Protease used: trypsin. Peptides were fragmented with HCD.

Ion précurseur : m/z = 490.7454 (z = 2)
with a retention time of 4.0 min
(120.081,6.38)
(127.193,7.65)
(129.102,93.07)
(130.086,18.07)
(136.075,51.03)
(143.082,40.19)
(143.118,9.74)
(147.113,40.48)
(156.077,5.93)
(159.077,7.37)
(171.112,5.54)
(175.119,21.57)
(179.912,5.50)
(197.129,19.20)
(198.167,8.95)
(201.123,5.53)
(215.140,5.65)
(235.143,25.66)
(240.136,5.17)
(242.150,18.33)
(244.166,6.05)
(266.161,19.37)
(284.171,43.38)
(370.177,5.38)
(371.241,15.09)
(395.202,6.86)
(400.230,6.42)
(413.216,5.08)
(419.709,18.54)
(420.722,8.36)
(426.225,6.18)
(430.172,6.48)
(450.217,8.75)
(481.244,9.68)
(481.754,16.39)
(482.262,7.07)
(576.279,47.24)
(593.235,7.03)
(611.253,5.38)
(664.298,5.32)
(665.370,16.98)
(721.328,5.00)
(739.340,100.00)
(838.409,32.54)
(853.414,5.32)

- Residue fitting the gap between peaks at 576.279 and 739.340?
  The step is 163.061; tyrosine (Y) has residue mass 163.063 and matches it.

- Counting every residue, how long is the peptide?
  The peptide is 8 residues long.

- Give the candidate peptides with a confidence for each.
  1. AAVYYEHK	0.99

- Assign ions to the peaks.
  129.102 is y1-H2O, 130.086 is y1-NH3, 136.075 is Imm-Y, 143.082 is b2, 143.118 is int AV-CO, 147.113 is y1, 171.112 is int AV, 242.150 is b3, 266.161 is y2-H2O, 284.171 is y2, 370.177 is y5²⁺, 395.202 is y3-H2O, 413.216 is y3, 419.709 is y6²⁺, 430.172 is int YEH, 576.279 is y4, 593.235 is int YYEH, 721.328 is y5-H2O, 739.340 is y5, 838.409 is y6

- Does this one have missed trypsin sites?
  Zero.